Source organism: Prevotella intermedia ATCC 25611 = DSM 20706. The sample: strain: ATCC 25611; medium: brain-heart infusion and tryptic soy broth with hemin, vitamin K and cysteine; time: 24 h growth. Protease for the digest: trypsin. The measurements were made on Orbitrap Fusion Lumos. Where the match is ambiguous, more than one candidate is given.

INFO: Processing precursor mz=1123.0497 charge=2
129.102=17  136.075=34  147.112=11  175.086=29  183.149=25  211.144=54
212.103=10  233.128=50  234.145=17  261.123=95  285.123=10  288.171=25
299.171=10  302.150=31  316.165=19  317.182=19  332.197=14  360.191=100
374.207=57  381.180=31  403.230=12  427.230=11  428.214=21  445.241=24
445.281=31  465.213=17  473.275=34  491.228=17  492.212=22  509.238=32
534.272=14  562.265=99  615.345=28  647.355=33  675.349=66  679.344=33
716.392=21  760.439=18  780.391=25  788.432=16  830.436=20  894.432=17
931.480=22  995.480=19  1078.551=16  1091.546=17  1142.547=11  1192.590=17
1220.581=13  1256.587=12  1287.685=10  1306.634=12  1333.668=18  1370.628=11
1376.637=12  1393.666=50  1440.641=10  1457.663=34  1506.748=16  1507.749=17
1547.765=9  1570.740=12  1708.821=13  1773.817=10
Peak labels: 129.10 (y_1-H2O), 136.08 (imm Y), 147.11 (y_1), 183.15 (a_2), 211.14 (b_2), 234.15 (y_2), 299.17 (internal GIQ), 317.18 (y_3-CH4SO), 360.19 (internal PYV), 374.21 (b_3), 381.18 (y_3), 445.24 (y_4-CH4SO), 445.28 (a_4), 465.21 (internal YVW(+15.99)), 473.28 (b_4), 491.23 (y_4-H2O), 492.21 (y_4-NH3), 509.24 (y_4), 562.27 (internal PYVW(+15.99)), 615.35 (y_6-CH4SO), 647.36 (a_5), 675.35 (b_5), 679.34 (y_6), 716.39 (y_7-CH4SO), 760.44 (a_6), 780.39 (y_7), 788.43 (b_6), 830.44 (y_8-CH4SO), 894.43 (y_8), 931.48 (y_9-CH4SO), 995.48 (y_9), 1078.55 (y_10-CH4SO), 1142.55 (y_10), 1192.59 (y_11-CH4SO), 1256.59 (y_11), 1306.63 (y_12-CH4SO), 1370.63 (y_12), 1393.67 (y_13-CH4SO), 1440.64 (y_13-NH3), 1457.66 (y_13), 1506.75 (y_14-CH4SO), 1507.75 (y_14-CH4SO isotope), 1570.74 (y_14), 1708.82 (y_15-CH4SO)
Putative IDs:
1. IPYVW(+15.99)ISNNFTNTGIQM(+15.99)SK (confidence 90%)
Modifications: oxidation on W5 and oxidation on M17
Elemental formula: C101H153N25O31S
Calculated monoisotopic mass: 2244.0885 Da
Mass error: -1.6 ppm
Bond coverage: 16 of 18
Precursor neutral mass: 2244.085 Da